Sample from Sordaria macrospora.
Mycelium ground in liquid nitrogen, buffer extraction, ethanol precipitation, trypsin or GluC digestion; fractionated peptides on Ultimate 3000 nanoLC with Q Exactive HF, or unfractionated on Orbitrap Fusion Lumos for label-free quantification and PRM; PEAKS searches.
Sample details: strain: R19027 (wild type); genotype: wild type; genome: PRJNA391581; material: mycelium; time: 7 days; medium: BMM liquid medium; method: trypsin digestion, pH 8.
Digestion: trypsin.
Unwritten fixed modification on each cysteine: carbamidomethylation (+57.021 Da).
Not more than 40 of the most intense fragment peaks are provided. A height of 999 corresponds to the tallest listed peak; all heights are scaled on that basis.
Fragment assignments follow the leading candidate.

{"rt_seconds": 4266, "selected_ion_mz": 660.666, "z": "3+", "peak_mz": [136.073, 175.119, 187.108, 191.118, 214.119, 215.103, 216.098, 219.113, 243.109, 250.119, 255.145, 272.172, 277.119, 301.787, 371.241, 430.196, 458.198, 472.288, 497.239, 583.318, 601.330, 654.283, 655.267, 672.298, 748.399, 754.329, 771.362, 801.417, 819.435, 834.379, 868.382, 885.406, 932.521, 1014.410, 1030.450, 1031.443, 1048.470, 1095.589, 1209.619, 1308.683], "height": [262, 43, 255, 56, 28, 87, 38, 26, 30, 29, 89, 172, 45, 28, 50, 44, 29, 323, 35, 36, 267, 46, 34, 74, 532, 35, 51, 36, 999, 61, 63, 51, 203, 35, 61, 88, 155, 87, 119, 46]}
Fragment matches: {"y1": 175.12, "y2": 272.17, "y3": 371.24, "y4": 472.29, "y5": 601.33, "y6": 748.40, "y7": 819.44, "y8": 932.52, "y9": 1095.59, "y10": 1209.62, "y11": 1308.68, "b2": 215.10, "b4": 430.20, "b6": 672.30, "b7": 771.36, "b8": 885.41, "b9": 1048.47, "y2-NH3": 255.15, "y5-H2O": 583.32, "b6-H2O": 654.28, "b6-NH3": 655.27, "b8-NH3": 868.38, "b9-NH3": 1031.44, "a2": 187.11, "internal AF-CO": 191.12, "internal VN": 214.12, "internal NT": 216.10, "internal AF": 219.11, "internal NQ": 243.11, "internal FE": 277.12, "internal NTNQ": 458.20}
Top candidate: DVNTNQVNYIAFETVPR
Confidence in the match: 0.99
Alternatives: none in contention
Modifications: none
Elemental formula: C87H134N24O29
Explained intensity: 88%
Bonds covered: 13 of 16
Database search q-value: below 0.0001
From protein: Hcy-binding domain-containing protein (SMACR_01479, A0A8S8ZT91)
Order not shown by the fragments: D1-V2, N3-T4, N5-Q6